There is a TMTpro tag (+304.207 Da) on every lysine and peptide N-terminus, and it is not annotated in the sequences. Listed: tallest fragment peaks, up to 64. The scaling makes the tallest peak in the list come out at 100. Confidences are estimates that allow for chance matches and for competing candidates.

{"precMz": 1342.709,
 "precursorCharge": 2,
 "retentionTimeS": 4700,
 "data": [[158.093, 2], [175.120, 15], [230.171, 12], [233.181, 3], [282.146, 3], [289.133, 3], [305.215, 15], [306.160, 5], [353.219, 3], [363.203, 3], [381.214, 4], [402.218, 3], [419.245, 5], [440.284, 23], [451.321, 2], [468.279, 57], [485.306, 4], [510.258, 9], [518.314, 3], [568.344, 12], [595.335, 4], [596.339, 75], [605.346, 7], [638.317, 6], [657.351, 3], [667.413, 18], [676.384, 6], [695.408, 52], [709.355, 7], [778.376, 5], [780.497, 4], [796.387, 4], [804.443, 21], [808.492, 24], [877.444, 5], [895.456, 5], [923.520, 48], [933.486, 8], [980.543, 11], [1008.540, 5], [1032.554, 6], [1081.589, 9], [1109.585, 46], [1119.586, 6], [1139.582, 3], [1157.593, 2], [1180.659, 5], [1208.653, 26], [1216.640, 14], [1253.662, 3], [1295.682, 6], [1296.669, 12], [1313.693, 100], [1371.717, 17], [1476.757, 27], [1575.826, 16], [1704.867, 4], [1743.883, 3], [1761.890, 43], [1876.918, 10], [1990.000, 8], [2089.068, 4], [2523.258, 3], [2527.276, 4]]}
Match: YQVLDGEVYPPSVEQASVLMR (very high)
Modifications: only the fixed ones
Molecular formula: C114[13C]7H191N27[15N]2O37S
Calculated monoisotopic mass: 2683.3852 Da
Explained intensity: 91%
Backbone bonds with an ion: 20 of 20
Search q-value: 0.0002
Annotation: y1 (175.120), y2 (306.160), y3 (419.245), y4 (518.314), y5 (605.346), y6 (676.384), y7 (804.443), y8 (933.486), y9 (1032.554), y10 (1119.586), y11 (1216.640), y12 (1313.693), y12++ (657.351), y13 (1476.757), y14 (1575.826), y15 (1704.867), y16 (1761.890), y17 (1876.918), y18 (1990.000), y19 (2089.068), b1 (468.279), b2 (596.339), b3 (695.408), b4 (808.492), b5 (923.520), b6 (980.543), b7 (1109.585), b8 (1208.653), b9 (1371.717), y1-NH3 (158.093), y2-NH3 (289.133), y3-NH3 (402.218), y12-H2O (1295.682), y12-NH3 (1296.669), y16-H2O (1743.883), a1 (440.284), a2 (568.344), a3 (667.413), a4 (780.497), a7 (1081.589), a8 (1180.659), int PPS (282.146), int PPSV (381.214), int PPSVE (510.258), int PPSVEQ (638.317), tag ion (305.215)

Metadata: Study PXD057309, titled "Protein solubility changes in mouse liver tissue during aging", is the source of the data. The sample derives from Mus musculus. Liver fractions run on short gels, in-gel trypsin digestion, TMT 18-plex labelling, pooled, basic pH reverse-phase offline fractionation, nano C18 acidic LC-MS/MS (90 min) in data-dependent HCD mode. Recorded for this sample: run type: fraction series; material: liver; fraction: 40. The digesting enzyme was trypsin. Instrument: Orbitrap Exploris 480; fragmentation: HCD.